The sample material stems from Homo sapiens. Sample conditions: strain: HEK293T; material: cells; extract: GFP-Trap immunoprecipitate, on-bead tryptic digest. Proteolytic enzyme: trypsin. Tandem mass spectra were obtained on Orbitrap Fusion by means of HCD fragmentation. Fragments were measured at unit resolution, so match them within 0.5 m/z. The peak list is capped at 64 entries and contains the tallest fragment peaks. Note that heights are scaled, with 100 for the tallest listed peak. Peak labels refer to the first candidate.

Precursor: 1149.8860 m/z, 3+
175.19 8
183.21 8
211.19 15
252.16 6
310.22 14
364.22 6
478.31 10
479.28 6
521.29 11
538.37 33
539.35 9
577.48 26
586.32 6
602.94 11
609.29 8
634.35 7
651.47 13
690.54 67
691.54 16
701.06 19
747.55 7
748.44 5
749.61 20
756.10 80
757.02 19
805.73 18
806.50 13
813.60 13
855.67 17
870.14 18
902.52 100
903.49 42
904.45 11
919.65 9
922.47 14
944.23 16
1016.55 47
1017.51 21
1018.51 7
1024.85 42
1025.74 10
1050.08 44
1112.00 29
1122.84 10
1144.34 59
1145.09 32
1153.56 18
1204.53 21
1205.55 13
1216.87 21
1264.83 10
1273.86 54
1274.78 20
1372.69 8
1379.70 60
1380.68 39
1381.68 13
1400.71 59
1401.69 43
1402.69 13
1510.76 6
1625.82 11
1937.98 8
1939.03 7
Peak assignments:
175.19 y1
521.29 y5
634.35 y6
902.52 y9
1016.55 y10
1153.56 y11
577.48 y11^2+
1379.70 y13
690.54 y13^2+
1510.76 y14
756.10 y14^2+
1625.82 y15
813.60 y15^2+
870.14 y16^2+
919.65 y17^2+
1024.85 y19^2+
1122.84 y21^2+
944.23 y26^3+
310.22 b6^2+
922.47 b8
1204.53 b11
602.94 b11^2+
651.47 b12^2+
1400.71 b13
701.06 b13^2+
749.61 b14^2+
855.67 b16^2+
1937.98 b18
1216.87 b22^2+
1273.86 b23^2+
252.16 y5-H2O^2+
1264.83 b23-H2O^2+
1372.69 a13
903.49 y9 isotope
1017.51 y10 isotope
1205.55 b11 isotope
1380.68 y13 isotope
1401.69 b13 isotope
1939.03 b18 isotope
Hits:
1. DADSTEFRPNAPVPLVIDMPEHNPGNLGGTMR (confident)
Mods: none | Elemental formula: C147H231N43O49S2 | Theoretical neutral mass: 3446.6347 Da | Precursor error: +0.4 ppm | Explained intensity: 71% | Bond coverage: 17 of 31 | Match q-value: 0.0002